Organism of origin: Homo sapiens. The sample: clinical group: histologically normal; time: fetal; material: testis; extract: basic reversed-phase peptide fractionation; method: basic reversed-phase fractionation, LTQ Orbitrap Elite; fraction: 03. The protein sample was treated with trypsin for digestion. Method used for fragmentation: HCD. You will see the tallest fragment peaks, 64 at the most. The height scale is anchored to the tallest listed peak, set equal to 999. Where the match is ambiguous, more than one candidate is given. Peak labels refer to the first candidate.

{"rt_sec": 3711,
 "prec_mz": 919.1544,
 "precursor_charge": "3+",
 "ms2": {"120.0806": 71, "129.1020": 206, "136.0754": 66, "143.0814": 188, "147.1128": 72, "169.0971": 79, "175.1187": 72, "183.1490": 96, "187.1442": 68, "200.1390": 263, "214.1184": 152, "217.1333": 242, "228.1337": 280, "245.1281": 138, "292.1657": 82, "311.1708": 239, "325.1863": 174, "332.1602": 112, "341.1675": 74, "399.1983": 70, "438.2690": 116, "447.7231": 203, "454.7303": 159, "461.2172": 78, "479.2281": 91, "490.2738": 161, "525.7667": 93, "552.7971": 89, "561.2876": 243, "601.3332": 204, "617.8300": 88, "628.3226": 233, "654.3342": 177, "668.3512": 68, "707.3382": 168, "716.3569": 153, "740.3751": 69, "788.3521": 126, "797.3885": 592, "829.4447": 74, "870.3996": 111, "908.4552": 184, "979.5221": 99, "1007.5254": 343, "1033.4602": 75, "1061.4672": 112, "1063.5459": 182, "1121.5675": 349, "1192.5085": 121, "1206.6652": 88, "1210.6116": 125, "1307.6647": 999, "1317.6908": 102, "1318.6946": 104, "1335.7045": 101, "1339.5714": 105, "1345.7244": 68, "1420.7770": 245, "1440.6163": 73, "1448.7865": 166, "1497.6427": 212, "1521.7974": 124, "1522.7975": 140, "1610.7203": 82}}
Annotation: 147.1128 is y1 +K; 438.2690 is y3 +YK; 601.3332 is y4 +Y; 716.3569 is y5 +D; 829.4447 is y6 +I; 1063.5459 is y8 +SF; 1210.6116 is y9 +F; 1307.6647 is y10 +P; 654.3342 is y10²⁺; 1521.7974 is y12 +TL; 143.0814 is b2 +AA; 214.1184 is b3 +A; 311.1708 is b4 +P; 797.3885 is b8; 399.1983 is b8²⁺; 447.7231 is b9²⁺ +P; 1007.5254 is b10 +L; 1121.5675 is b11 +N; 561.2876 is b11²⁺; 617.8300 is b12²⁺ +I; 1335.7045 is b13 +T; 668.3512 is b13²⁺; 1448.7865 is b14 +L; 129.1020 is y1-H2O; 1317.6908 is b13-H2O; 169.0971 is int(AP); 217.1333 is int(PF-CO); 245.1281 is int(PF); 292.1657 is int(YK); 325.1863 is int(NPL); 332.1602 is int(PFS); 479.2281 is int(PFSF); 707.3382 is int(PFSFID); 120.0806 is F immonium; 136.0754 is Y immonium; 1318.6946 is b13-H2O isotope; 1522.7975 is y12 isotope
Possible peptides:
- AAAPDRTNPLNITLPFSFIDYYKK | 99%
Monoisotopic mass: 2754.4381 Da
Error: +1.2 ppm
Explained intensity: 66%
Bond coverage: 17 of 23
Order not shown by the fragments: D5-N8, S17-F18, Y22-K23
Apparently also in the isolation window: NLIGTFMC[Carbamidomethyl]IC[Carbamidomethyl]PPGMAR (2+), giving 175.1187 is y1; 228.1337 is b2; 628.3226 is y6; 788.3521 is y7; 1061.4672 is y9; 1192.5085 is y10; 1339.5714 is y11; 1440.6163 is y12; 1497.6427 is y13; 1610.7203 is y14